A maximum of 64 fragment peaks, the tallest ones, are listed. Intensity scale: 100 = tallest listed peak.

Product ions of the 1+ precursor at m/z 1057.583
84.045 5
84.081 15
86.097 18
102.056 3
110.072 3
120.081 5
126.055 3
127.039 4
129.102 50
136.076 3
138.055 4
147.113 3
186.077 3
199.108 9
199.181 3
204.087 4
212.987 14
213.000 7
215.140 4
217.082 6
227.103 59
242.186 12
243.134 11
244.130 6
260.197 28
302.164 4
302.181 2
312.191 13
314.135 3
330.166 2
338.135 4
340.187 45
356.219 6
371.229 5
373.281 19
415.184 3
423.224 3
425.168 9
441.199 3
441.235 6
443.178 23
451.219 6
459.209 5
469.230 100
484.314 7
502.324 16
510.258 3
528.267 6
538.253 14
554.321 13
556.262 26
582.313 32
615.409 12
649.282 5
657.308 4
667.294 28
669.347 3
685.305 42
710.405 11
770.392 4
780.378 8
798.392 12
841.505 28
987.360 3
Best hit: SEPEIEIKL, probability 0.99
Elemental formula: C47H80N10O17
Bond coverage: 6 of 8
Protein: DNA (cytosine-5)-methyltransferase 1 (DNMT1, P26358)
Residues: 1128-1136
Taxon: Homo sapiens
Measured neutral mass: 1056.576 Da
Stretches of unproven order: S1-E2, K8-L9
Annotated peaks: y2 = 260.20, y3 = 373.28, y4 = 502.32, y5 = 615.41, y7 = 841.51, b2 = 217.08, b3 = 314.14, b4 = 443.18, b5 = 556.26, b6 = 685.31, b7 = 798.39, y2-H2O = 242.19, y4-H2O = 484.31, b4-H2O = 425.17, b5-H2O = 538.25, b6-H2O = 667.29, b7-H2O = 780.38, a4 = 415.18, a5 = 528.27, a6 = 657.31, a7 = 770.39, internal PEI = 340.19, internal IEI = 356.22, internal EIK = 371.23, internal EPEI = 469.23, internal PEIEI = 582.31, internal PEIEIK = 710.41, imm(E-H2O) = 84.05, imm(K-NH3) = 84.08, imm(L/I) = 86.10, imm(E) = 102.06

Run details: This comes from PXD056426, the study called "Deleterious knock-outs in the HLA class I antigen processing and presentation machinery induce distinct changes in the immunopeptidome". In terms of species, the sample is from Homo sapiens. Sample conditions: strain: HAP1; material: cultured cells; extract: HLA class I immunopeptides (W6/32 immunoprecipitation). No enzymatic digestion preceded the measurement of these peptides. The mass spectrometer used was Q Exactive HF, with HCD as the fragmentation method.